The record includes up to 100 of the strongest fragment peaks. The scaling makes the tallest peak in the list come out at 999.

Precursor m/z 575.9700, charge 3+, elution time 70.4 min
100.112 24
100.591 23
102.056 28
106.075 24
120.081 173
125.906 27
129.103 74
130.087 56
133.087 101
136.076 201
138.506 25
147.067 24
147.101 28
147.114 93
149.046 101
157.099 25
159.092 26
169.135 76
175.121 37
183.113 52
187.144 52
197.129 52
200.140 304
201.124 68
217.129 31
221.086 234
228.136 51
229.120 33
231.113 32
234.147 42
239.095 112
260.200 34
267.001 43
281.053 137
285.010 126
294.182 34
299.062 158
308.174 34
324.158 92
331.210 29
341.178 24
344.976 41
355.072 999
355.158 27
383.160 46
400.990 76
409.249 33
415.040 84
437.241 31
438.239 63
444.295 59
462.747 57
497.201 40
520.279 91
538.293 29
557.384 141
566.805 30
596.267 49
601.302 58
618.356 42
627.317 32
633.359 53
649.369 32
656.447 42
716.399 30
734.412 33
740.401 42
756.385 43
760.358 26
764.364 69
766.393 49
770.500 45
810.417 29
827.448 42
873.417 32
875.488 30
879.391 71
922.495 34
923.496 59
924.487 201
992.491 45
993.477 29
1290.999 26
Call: PVPPELTLDYYGFSK (high)
Chemical formula: C83H120N16O24
Monoisotopic mass: 1724.8661 Da
Mass error: +12.8 ppm
From protein: 2-oxoglutarate dehydrogenase, mitochondrial (KGD1, P20967)
Protein positions: 156-170
Precursor neutral mass: 1724.888 Da
Peptide ends: one end was not made by the enzyme
Assignments:
Imm-Y: 136.076
Imm-F: 120.081
y1: 147.114
int. PPE: 324.158
b5: 520.279
a2: 169.135
y1-H2O: 129.103
y7: 879.391
y6: 764.364
y4: 438.239
y5: 601.302
y1-NH3: 130.087
b6: 633.359
b2: 197.129
y13-H2O(2+): 756.385
y2: 234.147
b3: 294.182
b7: 734.412
int. PPEL: 437.241
b7-H2O: 716.399
int. PPELT: 538.293
Imm-E: 102.056

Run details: The sample analysed here came from Saccharomyces cerevisiae. Experimental condition: material: mitochondria; genotype: fmp40 deletion; method: Orbitrap Exploris 480, DDA positive mode. Digestion: trypsin. Fragmentation: HCD.